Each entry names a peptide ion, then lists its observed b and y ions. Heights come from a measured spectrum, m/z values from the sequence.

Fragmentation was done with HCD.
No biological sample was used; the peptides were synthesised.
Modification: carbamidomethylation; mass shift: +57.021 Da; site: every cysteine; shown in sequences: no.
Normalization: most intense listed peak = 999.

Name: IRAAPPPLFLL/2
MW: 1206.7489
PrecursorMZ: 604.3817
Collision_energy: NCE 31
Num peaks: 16
132.10 20 y1
245.19 200 y2
255.16 140 b5^2+
303.69 539 b6^2+
352.22 430 b7^2+
392.25 20 y3
408.76 190 b8^2+
412.27 80 b4
482.29 150 b9^2+
509.32 70 b5
538.83 20 b10^2+
699.44 30 y6
796.50 30 y7
816.51 999 b8
963.58 709 b9
1076.66 40 b10

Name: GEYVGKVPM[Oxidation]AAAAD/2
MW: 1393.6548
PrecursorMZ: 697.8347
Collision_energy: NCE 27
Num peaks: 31
134.04 100 y1
187.07 250 b2
205.08 430 y2
276.12 230 y3
347.16 70 y4
350.13 999 b3
415.72 30 b8^2+
418.19 60 y5
449.20 340 b4
489.24 170 b9^2+
506.22 80 b5
523.27 50 y11^2+
524.76 509 b10^2+
560.28 839 b11^2+
565.23 10 y6
595.80 649 b12^2+
604.80 60 y12^2+
631.32 180 b13^2+
634.32 90 b6
662.28 559 y7
733.39 619 b7
761.35 90 y8
830.44 30 b8
889.44 70 y9
946.47 579 y10
977.48 110 b9
1045.53 200 y11
1048.51 120 b10
1119.55 220 b11
1190.59 140 b12
1208.60 40 y12

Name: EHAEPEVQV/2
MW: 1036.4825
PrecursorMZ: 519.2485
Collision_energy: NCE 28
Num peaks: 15
118.09 110 y1
246.14 200 y2
267.11 80 b2
282.62 20 b5^2+
338.15 100 b3
345.21 30 y3
347.15 100 b6^2+
396.68 180 b7^2+
460.71 50 b8^2+
467.19 400 b4
564.24 30 b5
571.31 30 y5
693.28 999 b6
792.35 639 b7
920.41 200 b8

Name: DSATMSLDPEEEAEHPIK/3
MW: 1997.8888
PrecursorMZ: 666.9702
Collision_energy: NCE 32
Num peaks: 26
147.11 130 y1
203.07 250 b2
260.20 40 y2
274.10 120 b3
357.25 370 y3
375.15 170 b4
476.74 20 y8^2+
494.31 160 y4
506.19 10 b5
541.26 20 y9^2+
589.79 999 y10^2+
623.35 70 y5
647.30 270 y11^2+
694.39 190 y6
703.84 80 y12^2+
747.36 190 y13^2+
812.88 100 y14^2+
823.43 200 y7
863.40 50 y15^2+
898.92 20 y16^2+
952.47 260 y8
1081.52 90 y9
1178.57 829 y10
1293.60 200 y11
1406.68 50 y12
1493.71 60 y13

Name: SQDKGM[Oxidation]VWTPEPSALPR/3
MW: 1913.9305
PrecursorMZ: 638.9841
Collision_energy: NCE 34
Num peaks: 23
175.12 100 y1
216.10 80 b2
272.17 80 y2
320.69 240 y6^2+
331.12 30 b3
332.14 20 b6^2+
385.26 30 y3
433.74 70 y8^2+
456.29 70 y4
474.72 40 b8^2+
484.26 30 y9^2+
516.24 20 b5
525.24 60 b9^2+
543.32 130 y5
640.38 999 y6
663.28 90 b6
762.35 180 b7
769.42 100 y7
866.47 819 y8
948.42 30 b8
967.52 130 y9
1049.47 50 b9
1153.60 20 y10

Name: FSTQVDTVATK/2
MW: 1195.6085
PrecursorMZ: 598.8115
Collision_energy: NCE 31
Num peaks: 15
147.11 440 y1
235.11 330 b2
248.16 180 y2
319.20 300 y3
418.27 110 y4
431.24 60 y8^2+
464.21 50 b4
481.76 120 y9^2+
519.31 240 y5
525.28 30 y10^2+
634.34 639 y6
733.41 999 y7
861.47 340 y8
962.52 380 y9
1049.55 260 y10

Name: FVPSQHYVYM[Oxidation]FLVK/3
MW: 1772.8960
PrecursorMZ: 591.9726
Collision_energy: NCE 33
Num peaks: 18
147.11 370 y1
246.18 310 y2
247.14 509 b2
344.20 10 b3
359.27 110 y3
506.33 120 y4
561.27 10 b9^2+
608.32 210 y9^2+
653.37 100 y5
672.34 20 y10^2+
696.35 40 b6
715.86 250 y11^2+
764.39 999 y12^2+
813.92 20 y13^2+
816.43 300 y6
915.50 250 y7
1078.56 260 y8
1215.62 110 y9

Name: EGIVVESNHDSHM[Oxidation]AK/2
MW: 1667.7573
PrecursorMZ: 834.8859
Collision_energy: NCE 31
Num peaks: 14
187.07 400 b2
218.15 120 y2
300.16 999 b3
365.19 150 y3
399.22 350 b4
502.24 150 y4
589.28 110 y5
635.78 180 y11^2+
685.31 290 y12^2+
704.30 110 y6
1042.44 260 y9
1171.48 450 y10
1270.55 280 y11
1369.62 160 y12

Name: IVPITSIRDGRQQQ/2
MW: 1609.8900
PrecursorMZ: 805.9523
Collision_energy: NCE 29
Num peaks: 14
147.08 270 y1
213.16 100 b2
310.21 40 b3
604.86 80 b11^2+
616.32 899 y5
668.89 80 b12^2+
699.88 999 y12^2+
731.34 270 y6
732.92 290 b13^2+
749.41 100 y13^2+
880.56 150 b8
995.59 719 b9
1087.56 60 y9
1398.74 60 y12

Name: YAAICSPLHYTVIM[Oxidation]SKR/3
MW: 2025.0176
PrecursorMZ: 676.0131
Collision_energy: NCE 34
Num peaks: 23
175.12 285 y1
235.11 999 b2
303.21 26 y2
306.14 558 b3
390.25 52 y3
419.23 39 b4
537.28 65 y4
575.81 195 y9^2+
632.35 52 y10^2+
650.37 91 y5
680.87 363 y11^2+
724.39 234 y12^2+
749.43 65 y6
804.41 532 y13^2+
850.48 246 y7
860.95 195 y14^2+
896.47 402 y15^2+
931.98 156 y16^2+
1013.54 246 y8
1150.60 143 y9
1263.69 39 y10
1360.74 65 y11
1447.77 26 y12